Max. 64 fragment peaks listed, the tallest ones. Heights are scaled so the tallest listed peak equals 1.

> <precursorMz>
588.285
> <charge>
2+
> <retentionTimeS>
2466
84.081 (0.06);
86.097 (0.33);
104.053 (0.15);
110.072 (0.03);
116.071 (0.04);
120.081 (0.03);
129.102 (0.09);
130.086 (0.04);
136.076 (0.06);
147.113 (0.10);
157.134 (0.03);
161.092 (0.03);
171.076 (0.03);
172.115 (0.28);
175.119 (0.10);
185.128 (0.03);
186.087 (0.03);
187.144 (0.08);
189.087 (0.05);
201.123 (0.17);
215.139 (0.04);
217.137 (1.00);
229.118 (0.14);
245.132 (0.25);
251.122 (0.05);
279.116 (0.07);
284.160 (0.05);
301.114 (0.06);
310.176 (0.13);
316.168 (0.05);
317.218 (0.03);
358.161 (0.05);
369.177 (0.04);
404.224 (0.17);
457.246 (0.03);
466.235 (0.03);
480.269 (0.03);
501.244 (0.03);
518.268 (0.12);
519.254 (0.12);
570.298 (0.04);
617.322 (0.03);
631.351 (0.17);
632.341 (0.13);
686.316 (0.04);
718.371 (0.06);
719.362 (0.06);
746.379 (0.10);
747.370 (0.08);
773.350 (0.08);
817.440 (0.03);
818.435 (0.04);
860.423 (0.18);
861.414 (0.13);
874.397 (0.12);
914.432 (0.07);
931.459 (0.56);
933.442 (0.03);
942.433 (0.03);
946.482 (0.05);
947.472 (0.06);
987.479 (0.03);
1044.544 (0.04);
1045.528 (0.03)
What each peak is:
- 84.08: imm(K-NH3)
- 86.10: imm(L/I)
- 104.05: imm(M)
- 129.10: y1-H2O
- 130.09: y1-NH3
- 136.08: imm(Y)
- 147.11: y1
- 161.09: a2
- 171.08: b2-H2O
- 189.09: b2
- 284.16: b3-H2O
- 466.24: y4
- 686.32: y6
- 773.35: y7
- 874.40: y8
- 987.48: y9
Putative peptide: STITSGYTMSK
Certainty: 0.99
Theoretical neutral mass: 1174.5540 Da
Share of listed intensity explained: 20%
Bond coverage: 6 of 10
Protein: Putative membrane protein (PBR_2240, D8DV55)
Residues: 551-561
Neutral mass: 1174.555 Da
Residues whose order the peaks leave open: S1-T2, G6-Y7, T8-S10
Probably mixed in: MIANDLNGTAR (2+), giving y1 175.12, b2 245.13, b3 316.17, y4 404.22, y5 518.27, y6 631.35, y7 746.38, y8 860.42, y9 931.46, y10 1044.54

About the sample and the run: Sampled organism(s): Segatella baroniae B14. Prevotella bryantii B14 was grown anaerobically with or without monensin (ethanol vehicle control) and sampled over 72 h for label-free proteomics. The design compares monensin-treated and control cultures across time points, with triplicate cultures. Experimental condition: strain: B14; material: cells; medium: M2-B. Peptides were generated by digestion with trypsin. Data were collected with HCD fragmentation on Q Exactive HF.